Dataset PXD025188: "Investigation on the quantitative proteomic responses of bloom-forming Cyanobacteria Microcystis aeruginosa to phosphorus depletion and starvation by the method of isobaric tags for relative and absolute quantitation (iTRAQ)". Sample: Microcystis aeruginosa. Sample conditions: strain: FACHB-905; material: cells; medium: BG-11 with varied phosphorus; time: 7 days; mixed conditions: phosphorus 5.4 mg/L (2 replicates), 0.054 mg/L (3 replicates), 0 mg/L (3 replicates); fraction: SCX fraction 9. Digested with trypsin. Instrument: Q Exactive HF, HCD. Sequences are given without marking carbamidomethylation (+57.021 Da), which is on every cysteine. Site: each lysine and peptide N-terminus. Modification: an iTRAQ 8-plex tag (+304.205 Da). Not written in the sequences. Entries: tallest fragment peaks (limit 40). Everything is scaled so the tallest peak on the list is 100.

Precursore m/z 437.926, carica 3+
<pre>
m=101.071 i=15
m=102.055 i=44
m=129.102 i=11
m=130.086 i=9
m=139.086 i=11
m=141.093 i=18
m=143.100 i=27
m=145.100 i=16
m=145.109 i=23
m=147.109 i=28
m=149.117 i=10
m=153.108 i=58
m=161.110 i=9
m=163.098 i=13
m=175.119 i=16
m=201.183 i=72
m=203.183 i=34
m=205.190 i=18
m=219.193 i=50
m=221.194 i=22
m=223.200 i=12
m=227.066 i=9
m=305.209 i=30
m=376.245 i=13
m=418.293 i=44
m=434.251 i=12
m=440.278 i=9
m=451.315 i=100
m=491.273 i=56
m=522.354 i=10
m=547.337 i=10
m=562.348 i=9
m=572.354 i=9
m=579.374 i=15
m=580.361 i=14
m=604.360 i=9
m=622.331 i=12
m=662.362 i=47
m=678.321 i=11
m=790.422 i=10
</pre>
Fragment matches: y1+ +K (451.315), y2+ +A (522.354), y3+ +G (579.374), b1+ +L (418.293), b2+ +E (547.337), b3+ +D (662.362), b5+ +AG (790.422), y3-NH3+ (562.348), E immonium (102.055), intact tag (305.209)
Sequence: LEDAGAK
Estimated confidence: 99%
Alternative assignments: n/a
Chemical formula: C43[13C]14H98N14[15N]2O18; Share of listed intensity explained: 34%; Protein: Large ribosomal subunit protein bL12 (rplL, B3DFA3); Taxon: Microcystis aeruginosa